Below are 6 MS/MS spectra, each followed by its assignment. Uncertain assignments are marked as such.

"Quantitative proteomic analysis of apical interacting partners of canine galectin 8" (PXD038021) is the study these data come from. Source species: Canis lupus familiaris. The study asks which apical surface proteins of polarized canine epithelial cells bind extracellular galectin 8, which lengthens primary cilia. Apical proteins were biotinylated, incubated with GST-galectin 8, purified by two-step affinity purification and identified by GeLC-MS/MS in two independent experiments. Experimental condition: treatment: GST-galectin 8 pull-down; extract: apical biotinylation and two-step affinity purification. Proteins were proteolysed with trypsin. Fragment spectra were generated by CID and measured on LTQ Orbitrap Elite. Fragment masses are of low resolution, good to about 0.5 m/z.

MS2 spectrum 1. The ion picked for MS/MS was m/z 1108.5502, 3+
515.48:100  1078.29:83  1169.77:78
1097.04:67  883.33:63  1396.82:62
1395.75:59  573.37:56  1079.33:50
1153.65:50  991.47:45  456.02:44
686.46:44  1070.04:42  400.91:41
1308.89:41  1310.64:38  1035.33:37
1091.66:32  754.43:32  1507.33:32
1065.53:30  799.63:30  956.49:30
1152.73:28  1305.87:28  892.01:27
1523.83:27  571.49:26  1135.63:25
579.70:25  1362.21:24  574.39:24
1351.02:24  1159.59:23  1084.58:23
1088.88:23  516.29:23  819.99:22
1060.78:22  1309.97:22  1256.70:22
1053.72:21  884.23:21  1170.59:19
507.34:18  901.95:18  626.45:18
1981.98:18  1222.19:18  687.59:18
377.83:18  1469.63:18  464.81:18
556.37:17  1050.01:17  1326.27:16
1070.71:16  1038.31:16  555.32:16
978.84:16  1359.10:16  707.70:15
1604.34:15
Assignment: QTEELNKQVVSSSEQLQSC(triox)QTEIIELRR
Match probability: 80%
Next best: other - 20%
Fragment ions:
573.37 y_4
686.46 y_5
799.63 y_6
464.81 y_7 2+
515.48 y_8 2+
579.70 y_9 2+
1308.89 y_10
1395.75 y_11
1523.83 y_12
883.33 y_14 2+
991.47 y_16 2+
1078.29 y_18 2+
1362.21 y_23 2+
1070.71 b_9
1169.77 b_10
1256.70 b_11
555.32 y_4-H2O
556.37 y_4-NH3
1152.73 b_10-NH3
892.01 b_16-H2O 2+
1310.64 b_23-H2O 2+
574.39 y_4 isotope
687.59 y_5 isotope
1170.59 b_10 isotope
1309.97 y_10 isotope
1396.82 y_11 isotope

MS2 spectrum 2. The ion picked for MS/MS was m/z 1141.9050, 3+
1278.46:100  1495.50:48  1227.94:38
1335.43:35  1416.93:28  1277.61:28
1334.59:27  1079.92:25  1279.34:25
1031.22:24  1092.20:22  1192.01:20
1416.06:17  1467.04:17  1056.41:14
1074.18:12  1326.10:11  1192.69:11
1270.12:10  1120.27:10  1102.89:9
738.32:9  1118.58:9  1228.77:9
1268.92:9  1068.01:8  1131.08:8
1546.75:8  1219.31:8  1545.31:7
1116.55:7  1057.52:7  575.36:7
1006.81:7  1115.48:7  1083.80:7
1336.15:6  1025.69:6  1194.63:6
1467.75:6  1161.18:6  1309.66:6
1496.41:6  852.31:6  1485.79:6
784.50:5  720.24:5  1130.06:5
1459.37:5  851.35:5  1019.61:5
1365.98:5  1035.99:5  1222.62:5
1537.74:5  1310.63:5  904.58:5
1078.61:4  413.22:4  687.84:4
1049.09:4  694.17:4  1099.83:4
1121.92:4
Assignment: GEFTGTYITAVTATSNEIKESPLHGTQNTIN(deam)K
Match probability: 20%
Next best: GEFTGTYITAVTATSNEIKESPLHGTQN(deam)TINK - 20%; GEFTGTYITAVTATSNEIKESPLHGTQ(deam)NTINK - 20%; GEFTGTYITAVTATSN(deam)EIKESPLHGTQNTINK - 15%; other - 25%
Fragment ions, assuming the first:
784.50 y_14 2+
1056.41 y_19 2+
1192.01 y_22 2+
1227.94 y_23 2+
1278.46 y_24 2+
1334.59 y_25 2+
1416.06 y_26 2+
1467.04 y_27 2+
1495.50 y_28 2+
1031.22 y_29 3+
1079.92 y_30 3+
575.36 b_6-H2O
738.32 b_7-H2O
851.35 b_8-H2O
1092.20 y_20 2+ or b_21-H2O 2+
1326.10 y_25-H2O 2+ or y_25-NH3 2+

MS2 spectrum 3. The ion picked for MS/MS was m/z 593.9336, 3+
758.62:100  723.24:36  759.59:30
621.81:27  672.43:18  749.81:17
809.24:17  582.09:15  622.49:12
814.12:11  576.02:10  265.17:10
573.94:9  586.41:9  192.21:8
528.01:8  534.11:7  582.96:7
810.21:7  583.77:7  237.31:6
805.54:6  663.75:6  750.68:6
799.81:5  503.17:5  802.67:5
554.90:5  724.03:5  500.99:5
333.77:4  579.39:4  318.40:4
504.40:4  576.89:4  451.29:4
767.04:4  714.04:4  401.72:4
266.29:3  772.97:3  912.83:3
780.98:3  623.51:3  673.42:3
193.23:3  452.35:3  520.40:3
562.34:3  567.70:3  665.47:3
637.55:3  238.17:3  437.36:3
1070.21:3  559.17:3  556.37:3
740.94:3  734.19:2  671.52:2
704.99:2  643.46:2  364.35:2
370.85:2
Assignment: YTATTPDEVHSE(me)C(cam)QK
Match probability: 80%
Next best: other - 20%
Fragment ions:
451.29 y_7 2+
621.81 y_10 2+
672.43 y_11 2+
723.24 y_12 2+
758.62 y_13 2+
809.24 y_14 2+
265.17 b_2
437.36 b_4
749.81 y_13-NH3 2+ or y_13-H2O 2+

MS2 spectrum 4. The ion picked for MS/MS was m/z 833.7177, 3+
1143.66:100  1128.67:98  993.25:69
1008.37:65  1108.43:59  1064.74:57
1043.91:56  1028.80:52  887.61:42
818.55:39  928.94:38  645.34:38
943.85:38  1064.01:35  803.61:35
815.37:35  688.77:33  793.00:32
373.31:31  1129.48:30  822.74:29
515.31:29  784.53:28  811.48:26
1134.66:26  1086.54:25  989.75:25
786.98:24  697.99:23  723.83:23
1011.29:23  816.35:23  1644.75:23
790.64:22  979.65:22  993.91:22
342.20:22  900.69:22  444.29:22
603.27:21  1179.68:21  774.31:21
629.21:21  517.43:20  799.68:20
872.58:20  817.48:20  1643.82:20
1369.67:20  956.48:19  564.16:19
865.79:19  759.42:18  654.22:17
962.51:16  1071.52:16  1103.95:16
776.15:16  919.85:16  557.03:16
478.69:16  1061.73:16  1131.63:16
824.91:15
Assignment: KAAAPAPEEE(me)MDEC(cam)EQALAAEPK
Match probability: 15%
Next best: KAAAPAPE(me)EEMDEC(cam)EQALAAEPK - 5%; KAAAPAPEE(me)EMDEC(cam)EQALAAEPK - 5%; other - 75%
Fragment ions, assuming the first:
373.31 y_3
444.29 y_4
515.31 y_5
956.48 y_9
478.69 y_9 2+
342.20 b_4
1008.37 b_10
993.25 b_18 2+
1028.80 b_19 2+
1064.01 b_20 2+
1128.67 b_21 2+

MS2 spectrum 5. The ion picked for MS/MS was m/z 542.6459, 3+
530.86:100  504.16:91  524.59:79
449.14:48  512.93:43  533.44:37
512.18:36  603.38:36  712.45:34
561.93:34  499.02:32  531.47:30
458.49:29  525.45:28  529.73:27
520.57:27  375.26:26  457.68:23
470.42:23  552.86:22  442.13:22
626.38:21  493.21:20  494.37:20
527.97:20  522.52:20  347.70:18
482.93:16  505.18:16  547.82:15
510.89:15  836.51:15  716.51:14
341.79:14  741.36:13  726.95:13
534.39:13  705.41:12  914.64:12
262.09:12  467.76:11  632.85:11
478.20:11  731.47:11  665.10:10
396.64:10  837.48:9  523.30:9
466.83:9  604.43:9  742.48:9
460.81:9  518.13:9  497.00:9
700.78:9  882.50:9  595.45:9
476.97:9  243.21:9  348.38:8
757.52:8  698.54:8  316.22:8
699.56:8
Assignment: KAPQVSTPTLVEVSR(me)
Match probability: 60%
Next best: KAPQVSTPTLVE(me)VSR - 20%; other - 20%
Fragment ions, assuming the first:
375.26 y_3
504.16 y_4
603.38 y_5
716.51 y_6
914.64 y_8
712.45 b_7
512.18 b_10 2+
561.93 b_11 2+
626.38 b_12 2+
505.18 y_4 isotope
604.43 y_5 isotope

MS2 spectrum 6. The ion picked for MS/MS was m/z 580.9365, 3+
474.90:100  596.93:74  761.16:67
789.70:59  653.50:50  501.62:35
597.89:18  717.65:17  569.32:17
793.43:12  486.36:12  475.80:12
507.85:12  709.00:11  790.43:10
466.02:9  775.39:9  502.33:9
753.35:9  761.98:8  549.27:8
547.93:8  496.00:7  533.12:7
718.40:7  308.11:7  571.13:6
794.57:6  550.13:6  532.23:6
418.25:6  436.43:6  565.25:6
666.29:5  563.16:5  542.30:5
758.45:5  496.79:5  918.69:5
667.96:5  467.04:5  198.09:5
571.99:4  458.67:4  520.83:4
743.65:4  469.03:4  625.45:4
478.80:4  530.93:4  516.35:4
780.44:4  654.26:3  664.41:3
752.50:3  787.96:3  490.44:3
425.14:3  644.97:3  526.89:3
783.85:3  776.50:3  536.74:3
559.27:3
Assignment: YGSQIEDQRE(me)C(cam)VSR
Match probability: 60%
Next best: YGSQIEDQR(me)EC(cam)VSR - 25%; other - 15%
Species: Canis lupus
Fragment ions, assuming the first:
664.41 y_5
474.90 y_7 2+
596.93 y_9 2+
653.50 y_10 2+
717.65 y_11 2+
761.16 y_12 2+
507.85 y_12 3+
789.70 y_13 2+
308.11 b_3
549.27 b_5
793.43 b_7
783.85 b_13 2+
466.02 y_7-H2O 2+
794.57 b_7 isotope